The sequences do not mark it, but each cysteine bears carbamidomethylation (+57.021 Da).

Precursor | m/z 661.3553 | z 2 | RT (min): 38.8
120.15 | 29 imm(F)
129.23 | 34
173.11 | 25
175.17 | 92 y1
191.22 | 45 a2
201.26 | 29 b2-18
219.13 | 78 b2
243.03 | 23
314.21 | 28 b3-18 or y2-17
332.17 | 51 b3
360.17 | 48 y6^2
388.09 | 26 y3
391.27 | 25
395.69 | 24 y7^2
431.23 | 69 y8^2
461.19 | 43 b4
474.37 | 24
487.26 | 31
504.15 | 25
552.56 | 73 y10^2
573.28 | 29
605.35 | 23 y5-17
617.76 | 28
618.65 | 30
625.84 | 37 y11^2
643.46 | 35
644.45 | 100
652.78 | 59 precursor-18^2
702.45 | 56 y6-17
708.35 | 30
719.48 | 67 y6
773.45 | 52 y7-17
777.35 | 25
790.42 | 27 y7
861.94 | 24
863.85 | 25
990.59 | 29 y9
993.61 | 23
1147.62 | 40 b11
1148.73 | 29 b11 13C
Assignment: AFLEAAPYAGRR 99%
PTMs: none; Chemical formula: C60H92N18O16; Error: +1.6 ppm; Intensity explained: 66%; Cleavages seen: 8 of 11

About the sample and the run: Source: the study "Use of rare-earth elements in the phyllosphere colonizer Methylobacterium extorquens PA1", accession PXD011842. Sample: Methylorubrum extorquens PA1. Conditions of this sample: strain: PA1; material: bacterial cells. Digestion: trypsin. Fragmentation: HCD; instrument: Orbitrap Fusion. Fragments were measured at unit resolution, so match them within 0.5 m/z.